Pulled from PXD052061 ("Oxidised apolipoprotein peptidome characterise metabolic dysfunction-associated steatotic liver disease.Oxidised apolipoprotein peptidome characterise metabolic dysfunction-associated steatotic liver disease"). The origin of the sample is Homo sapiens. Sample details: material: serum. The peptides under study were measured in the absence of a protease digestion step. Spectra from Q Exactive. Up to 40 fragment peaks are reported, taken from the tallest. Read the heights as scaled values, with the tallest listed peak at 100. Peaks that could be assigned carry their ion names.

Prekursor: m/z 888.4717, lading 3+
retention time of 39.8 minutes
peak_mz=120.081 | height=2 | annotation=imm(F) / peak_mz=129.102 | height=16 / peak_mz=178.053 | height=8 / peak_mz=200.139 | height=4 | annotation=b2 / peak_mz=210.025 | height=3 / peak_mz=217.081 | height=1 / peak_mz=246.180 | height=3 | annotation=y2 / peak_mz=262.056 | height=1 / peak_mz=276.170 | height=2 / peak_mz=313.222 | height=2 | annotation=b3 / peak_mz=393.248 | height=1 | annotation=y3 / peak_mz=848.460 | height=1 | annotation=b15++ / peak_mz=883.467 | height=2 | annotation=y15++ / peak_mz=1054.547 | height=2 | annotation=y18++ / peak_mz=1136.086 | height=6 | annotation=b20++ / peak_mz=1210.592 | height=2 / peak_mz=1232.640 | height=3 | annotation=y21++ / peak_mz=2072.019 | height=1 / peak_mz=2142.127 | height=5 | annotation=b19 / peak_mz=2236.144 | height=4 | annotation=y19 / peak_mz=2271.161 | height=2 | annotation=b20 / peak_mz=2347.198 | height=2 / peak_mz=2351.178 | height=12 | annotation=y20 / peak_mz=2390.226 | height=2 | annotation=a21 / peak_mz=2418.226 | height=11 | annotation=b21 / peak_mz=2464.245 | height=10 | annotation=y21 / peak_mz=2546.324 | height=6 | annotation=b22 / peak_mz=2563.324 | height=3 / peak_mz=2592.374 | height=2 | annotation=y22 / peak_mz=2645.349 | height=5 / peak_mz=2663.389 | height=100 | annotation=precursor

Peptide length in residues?
23 residues.

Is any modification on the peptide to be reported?
None.

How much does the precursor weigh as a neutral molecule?
In daltons, 2662.393, from (m/z − 1.00728) × 3.

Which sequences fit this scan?
AKIDQNVEELKGRLTPYADEFKV
Chance of being right: 0.99